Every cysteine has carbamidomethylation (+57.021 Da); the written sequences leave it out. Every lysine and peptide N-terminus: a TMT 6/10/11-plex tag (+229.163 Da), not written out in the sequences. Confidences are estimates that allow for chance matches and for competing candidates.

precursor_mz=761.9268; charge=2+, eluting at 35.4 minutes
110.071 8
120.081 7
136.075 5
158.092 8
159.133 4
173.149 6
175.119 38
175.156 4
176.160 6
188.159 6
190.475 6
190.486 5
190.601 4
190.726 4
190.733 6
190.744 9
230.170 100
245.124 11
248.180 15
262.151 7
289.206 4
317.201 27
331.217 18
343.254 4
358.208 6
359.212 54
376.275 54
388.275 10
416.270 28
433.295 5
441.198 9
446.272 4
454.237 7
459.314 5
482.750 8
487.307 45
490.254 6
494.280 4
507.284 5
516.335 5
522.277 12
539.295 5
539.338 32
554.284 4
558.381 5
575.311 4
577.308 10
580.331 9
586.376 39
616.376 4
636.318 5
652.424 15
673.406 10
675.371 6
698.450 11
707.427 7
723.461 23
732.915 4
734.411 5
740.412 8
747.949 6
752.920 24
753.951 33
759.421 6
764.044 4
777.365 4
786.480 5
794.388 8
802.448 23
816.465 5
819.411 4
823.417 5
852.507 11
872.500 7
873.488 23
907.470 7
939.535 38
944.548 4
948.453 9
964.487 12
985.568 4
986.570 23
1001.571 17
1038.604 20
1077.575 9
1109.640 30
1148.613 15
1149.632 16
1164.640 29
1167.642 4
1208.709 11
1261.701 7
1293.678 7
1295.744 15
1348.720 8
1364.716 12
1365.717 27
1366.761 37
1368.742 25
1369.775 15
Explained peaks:
| m/z | ion |
|---|---|
| 136.075 | immonium Y |
| 158.092 | y1-NH3 |
| 175.119 | y1 |
| 230.170 | whole tag |
| 245.124 | y2-NH3 |
| 262.151 | y2 |
| 331.217 | a1 |
| 358.208 | y3-NH3 |
| 359.212 | b1 |
| 446.272 | y4 |
| 494.280 | a2 |
| 522.277 | b2 |
| 616.376 | y6 |
| 636.318 | b4 |
| 752.920 | parent-H2O++ |
| 786.480 | y8 |
| 794.388 | b6 |
| 907.470 | b7 |
| 944.548 | y10 |
| 964.487 | b8 |
| 1001.571 | y11 |
| 1077.575 | b9 |
| 1148.613 | b10 |
| 1164.640 | y12 |
| 1261.701 | b11 |
| 1348.720 | b12 |
Candidates, best first:
- EYGGTGLGLAISR: 99%
Molecular formula: C64[13C]4H112N17[15N]O21
Error: +2.4 ppm
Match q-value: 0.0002
Measured neutral mass: 1521.839 Da

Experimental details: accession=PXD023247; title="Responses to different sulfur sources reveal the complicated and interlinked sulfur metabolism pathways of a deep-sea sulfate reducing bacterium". Material from Oceanidesulfovibrio marinus was analysed. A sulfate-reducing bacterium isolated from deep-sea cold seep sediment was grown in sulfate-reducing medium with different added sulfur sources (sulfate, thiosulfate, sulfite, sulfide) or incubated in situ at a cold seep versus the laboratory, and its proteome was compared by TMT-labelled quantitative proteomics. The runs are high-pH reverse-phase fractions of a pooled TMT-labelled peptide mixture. Conditions of this sample: run type: fraction series; strain: CS1; material: cells. Digest: trypsin. MS/MS on Q Exactive Plus, fragmentation by HCD.